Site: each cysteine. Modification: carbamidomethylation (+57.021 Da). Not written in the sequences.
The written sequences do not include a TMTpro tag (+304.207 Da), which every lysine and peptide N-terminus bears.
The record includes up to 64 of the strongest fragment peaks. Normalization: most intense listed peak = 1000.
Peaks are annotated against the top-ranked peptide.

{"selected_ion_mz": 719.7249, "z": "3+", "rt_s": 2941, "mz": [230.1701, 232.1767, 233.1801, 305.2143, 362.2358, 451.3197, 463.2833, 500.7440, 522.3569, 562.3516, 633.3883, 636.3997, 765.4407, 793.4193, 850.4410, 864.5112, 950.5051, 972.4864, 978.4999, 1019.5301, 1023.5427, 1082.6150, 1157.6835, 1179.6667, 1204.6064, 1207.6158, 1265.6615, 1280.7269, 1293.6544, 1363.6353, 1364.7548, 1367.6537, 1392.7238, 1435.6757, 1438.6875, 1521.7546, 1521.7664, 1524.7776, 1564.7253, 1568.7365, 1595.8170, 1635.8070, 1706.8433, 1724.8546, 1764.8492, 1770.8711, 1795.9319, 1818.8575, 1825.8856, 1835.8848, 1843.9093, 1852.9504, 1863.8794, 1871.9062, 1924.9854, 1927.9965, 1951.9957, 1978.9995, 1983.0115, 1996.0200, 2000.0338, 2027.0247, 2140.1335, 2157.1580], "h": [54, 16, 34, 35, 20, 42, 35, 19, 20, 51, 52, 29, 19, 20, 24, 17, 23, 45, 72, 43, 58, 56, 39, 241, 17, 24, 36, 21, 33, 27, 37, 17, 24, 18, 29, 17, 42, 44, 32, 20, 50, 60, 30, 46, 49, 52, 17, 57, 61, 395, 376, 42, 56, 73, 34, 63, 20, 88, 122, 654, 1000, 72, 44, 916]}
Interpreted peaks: no ion series assigned
Suggested sequence: no confident match

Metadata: The sample was prepared from Rattus norvegicus. Sample conditions: material: hippocampus; time: aged (70 weeks old at start); tmt mix: ethanol gavage and water gavage rats; fraction: 24. The sample was digested using trypsin. Instrument | Q Exactive HF.